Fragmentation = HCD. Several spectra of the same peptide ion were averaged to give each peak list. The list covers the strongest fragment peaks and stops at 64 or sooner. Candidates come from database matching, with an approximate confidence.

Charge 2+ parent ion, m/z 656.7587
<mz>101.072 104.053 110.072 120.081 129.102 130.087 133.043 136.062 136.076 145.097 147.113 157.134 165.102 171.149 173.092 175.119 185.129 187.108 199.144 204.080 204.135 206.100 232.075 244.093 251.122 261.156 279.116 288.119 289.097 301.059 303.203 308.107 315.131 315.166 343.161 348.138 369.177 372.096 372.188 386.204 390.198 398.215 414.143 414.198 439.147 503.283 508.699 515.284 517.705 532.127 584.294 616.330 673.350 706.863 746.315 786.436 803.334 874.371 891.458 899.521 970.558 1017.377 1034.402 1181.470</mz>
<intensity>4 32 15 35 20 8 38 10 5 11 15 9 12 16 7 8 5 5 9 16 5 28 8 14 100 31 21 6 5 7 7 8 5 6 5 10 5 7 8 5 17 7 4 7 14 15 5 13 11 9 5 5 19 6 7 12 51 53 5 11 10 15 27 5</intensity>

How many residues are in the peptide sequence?
11 amino acid residues.

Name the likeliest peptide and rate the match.
MFC[Carbamidomethyl]AGY[Phospho]LEGGK
Estimated probability: 0.99

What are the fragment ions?
104.05: M immonium, 120.08: F immonium, 129.10: y1-H2O+, 130.09: y1-NH3+, 133.04: C(cam) immonium, 136.08: Y immonium, 147.11: y1+, 187.11: y2-NH3+, 204.08: internal C[Carbamidomethyl]A-CO, 204.14: y2+, 232.08: internal C[Carbamidomethyl]A, 244.09: internal EGG, 251.12: a2+, 261.16: y3+, 279.12: b2+, 289.10: internal C[Carbamidomethyl]AG, 301.06: internal GY[Phospho], 308.11: internal FC[Carbamidomethyl], 372.10: internal AGY[Phospho], 372.19: y4-H2O+, 390.20: y4+, 414.14: internal GY[Phospho]L, 439.15: b3+, 503.28: y5+, 508.70: y9-H2O++, 517.71: y9++, 532.13: internal C[Carbamidomethyl]AGY[Phospho], 746.32: y6+, 803.33: y7+, 874.37: y8+, 1017.38: y9-NH3+, 1034.40: y9+, 1181.47: y10+

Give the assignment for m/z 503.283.
Peak m/z 503.283 -> y5+: the last 5 residues (LEGGK), charge 1+.